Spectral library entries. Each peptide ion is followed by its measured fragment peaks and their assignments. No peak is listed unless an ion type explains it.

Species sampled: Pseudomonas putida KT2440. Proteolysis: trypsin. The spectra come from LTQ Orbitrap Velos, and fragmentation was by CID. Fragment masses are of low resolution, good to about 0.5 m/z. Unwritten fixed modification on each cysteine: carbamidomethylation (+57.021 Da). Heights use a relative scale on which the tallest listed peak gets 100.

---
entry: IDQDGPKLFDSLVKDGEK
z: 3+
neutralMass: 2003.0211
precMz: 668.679
mz: [333.3, 438.5, 448.3, 496.0, 576.2, 592.9, 675.4, 767.2, 788.3, 824.7, 827.5, 836.6, 875.5, 876.5, 888.3, 929.6, 946.2, 990.5, 1129.5, 1130.5]
abundance: [31, 80, 26, 36, 42, 85, 37, 100, 39, 55, 23, 53, 35, 23, 23, 19, 50, 32, 34, 19]
ion: ["y3", "y8^2", "y4", "y9^2", "y5", "y16^3", "y6", "y14^2", "y7", "y15^2", "b15-18^2", "b15^2", "y8", "y8+i", "y16^2", "b17^2", "y17^2", "y9", "b10", "b10+i"]
How sure: 99%